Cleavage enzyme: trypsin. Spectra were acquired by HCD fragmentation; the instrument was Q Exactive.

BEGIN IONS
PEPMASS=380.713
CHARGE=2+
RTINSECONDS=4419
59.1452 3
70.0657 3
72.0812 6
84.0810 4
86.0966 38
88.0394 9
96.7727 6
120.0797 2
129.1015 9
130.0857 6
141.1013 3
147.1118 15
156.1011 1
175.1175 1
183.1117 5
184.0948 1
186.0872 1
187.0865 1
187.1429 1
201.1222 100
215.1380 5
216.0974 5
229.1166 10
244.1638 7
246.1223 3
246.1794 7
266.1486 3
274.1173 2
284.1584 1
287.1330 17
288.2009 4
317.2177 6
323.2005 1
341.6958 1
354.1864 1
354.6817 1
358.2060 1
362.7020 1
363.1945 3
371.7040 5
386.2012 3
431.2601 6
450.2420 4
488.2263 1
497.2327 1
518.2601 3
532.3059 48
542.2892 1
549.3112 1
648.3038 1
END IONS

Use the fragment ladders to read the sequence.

Precursor m/z 380.713, charge 2+, neutral mass 759.411 Da.

Beginning at water plus a proton (19.018), read the y ions from the C-terminus:
y1 147.1118: +128.0940 = K
y2 246.1794: +99.0676 = V
y3 317.2177: +71.0383 = A
y4 431.2601: +114.0424 = N
y5 532.3059: +101.0458 = T
From: last y ion; to: whole peptide (MH+); difference: 228.11 = a gap that may be D + L/I, or E + V, or M + P (this step gives no order)

Result: [228.11]TNAVK, incomplete where a mass is shown.

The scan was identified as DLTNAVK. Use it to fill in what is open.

The gap of 228.11 is DL, calculated 228.111.
Peptide mass: 759.413 Da (calculated).

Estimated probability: 0.99
Peak annotations: y1 147.11, y2 246.18, y3 317.22, y4 431.26, y5 532.31, y6²⁺ 323.20, b2 229.12, y1-H2O 129.10, y1-NH3 130.09, b5-H2O 497.23, a1 88.04, a2 201.12, parent-H2O²⁺ 371.70, internal-NA 186.09, internal-LT-CO 187.14, internal-LT 215.14, internal-TN 216.10, internal-TNA 287.13, internal-TNAV 386.20, V immonium 72.08, K-NH3 immonium 84.08, L/I immonium 86.10